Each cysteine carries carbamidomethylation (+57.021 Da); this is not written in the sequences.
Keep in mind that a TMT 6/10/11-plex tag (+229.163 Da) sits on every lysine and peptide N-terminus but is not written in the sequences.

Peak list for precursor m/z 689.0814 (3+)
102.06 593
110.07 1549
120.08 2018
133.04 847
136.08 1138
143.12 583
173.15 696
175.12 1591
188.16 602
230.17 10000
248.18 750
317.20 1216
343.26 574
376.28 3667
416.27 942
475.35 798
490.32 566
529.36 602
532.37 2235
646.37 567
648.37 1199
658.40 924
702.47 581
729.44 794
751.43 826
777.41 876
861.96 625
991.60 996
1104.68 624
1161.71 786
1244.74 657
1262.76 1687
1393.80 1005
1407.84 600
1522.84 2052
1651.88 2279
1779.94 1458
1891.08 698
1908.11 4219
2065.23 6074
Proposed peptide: SVIEALKDNFNK (99%)
Mods: only the fixed ones
Precursor mass error: +1.7 ppm
Bonds covered: 8 of 11
Taxon: Homo sapiens
Peaks accounted for:
102.06 593 = imm(E)
110.07 1549 = n/a
120.08 2018 = imm(F)
133.04 847 = n/a
136.08 1138 = n/a
143.12 583 = n/a
173.15 696 = n/a
175.12 1591 = n/a
188.16 602 = n/a
230.17 10000 = cleaved tag
248.18 750 = n/a
317.20 1216 = b_1
343.26 574 = n/a
376.28 3667 = y_1
416.27 942 = b_2
475.35 798 = n/a
490.32 566 = y_2
529.36 602 = b_3
532.37 2235 = n/a
646.37 567 = n/a
648.37 1199 = n/a
658.40 924 = b_4
702.47 581 = n/a
729.44 794 = b_5
751.43 826 = y_4
777.41 876 = n/a
861.96 625 = n/a
991.60 996 = n/a
1104.68 624 = n/a
1161.71 786 = n/a
1244.74 657 = n/a
1262.76 1687 = n/a
1393.80 1005 = n/a
1407.84 600 = y_8
1522.84 2052 = n/a
1651.88 2279 = n/a
1779.94 1458 = n/a
1891.08 698 = n/a
1908.11 4219 = n/a
2065.23 6074 = p

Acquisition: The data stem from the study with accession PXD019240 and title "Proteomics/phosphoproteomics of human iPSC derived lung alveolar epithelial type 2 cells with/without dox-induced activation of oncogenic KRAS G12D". The sample analysed here came from Homo sapiens. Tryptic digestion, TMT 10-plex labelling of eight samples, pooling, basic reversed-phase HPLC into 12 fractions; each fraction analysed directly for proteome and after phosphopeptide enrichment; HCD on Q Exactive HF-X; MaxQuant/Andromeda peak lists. Recorded for this sample: strain: iPSC line with NKX2-1 GFP and SFTPC tdTomato reporters; material: iPSC-derived alveolar epithelial type 2 cells; genotype: doxycycline-inducible KRAS G12D in AAVS1; extract: whole proteome; tmt mix: doxycycline vs vehicle. The peptides come from proteins digested with trypsin. The spectra were recorded on Q Exactive HF-X. The peak lists were processed by MaxQuant, which moves fragments of known charge to their 1+ m/z.